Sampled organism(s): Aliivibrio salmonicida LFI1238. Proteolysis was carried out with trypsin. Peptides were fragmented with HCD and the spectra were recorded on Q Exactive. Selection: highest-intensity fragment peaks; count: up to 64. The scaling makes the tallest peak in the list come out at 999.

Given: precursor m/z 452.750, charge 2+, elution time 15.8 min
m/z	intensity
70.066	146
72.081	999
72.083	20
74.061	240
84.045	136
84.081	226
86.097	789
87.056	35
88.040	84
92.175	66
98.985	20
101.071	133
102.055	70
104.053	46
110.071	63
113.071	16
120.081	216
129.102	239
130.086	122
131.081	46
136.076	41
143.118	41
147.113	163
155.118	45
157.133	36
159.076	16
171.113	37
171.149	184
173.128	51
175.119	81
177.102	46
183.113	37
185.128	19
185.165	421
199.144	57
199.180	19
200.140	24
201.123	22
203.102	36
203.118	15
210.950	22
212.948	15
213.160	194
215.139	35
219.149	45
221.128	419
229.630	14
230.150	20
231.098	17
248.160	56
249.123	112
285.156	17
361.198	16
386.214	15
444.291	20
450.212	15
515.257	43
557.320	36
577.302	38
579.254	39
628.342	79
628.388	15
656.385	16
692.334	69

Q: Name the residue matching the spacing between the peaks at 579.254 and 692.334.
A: With a residue mass of 113.084, leucine or isoleucine (L/I) matches the gap of 113.080.

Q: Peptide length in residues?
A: A total of 7 residues.

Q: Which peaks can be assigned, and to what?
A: y1 +R = 175.119, y3 +QM(+15.99) = 450.212, y4 +E = 579.254, y5 +I = 692.334, b2 +VL = 213.160, y3-CH4SO = 386.214, y4-CH4SO = 515.257, y5-CH4SO = 628.342, a2 = 185.165, immonium V = 72.081, immonium E-H2O = 84.045, immonium L/I = 86.097, immonium Q = 101.071, immonium E = 102.055, immonium M = 104.053

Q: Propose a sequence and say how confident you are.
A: VLIEQM(+15.99)R
Chance of being right: 95%
Not ruled out: n/a

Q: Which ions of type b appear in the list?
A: b2.

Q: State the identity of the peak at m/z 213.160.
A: m/z 213.160 is assigned as b2, that is, the first 2 residues (VL), charge 1+.

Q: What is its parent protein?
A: Outer membrane protein (VSAL_I0208, B6EPJ0), residues 274 to 280.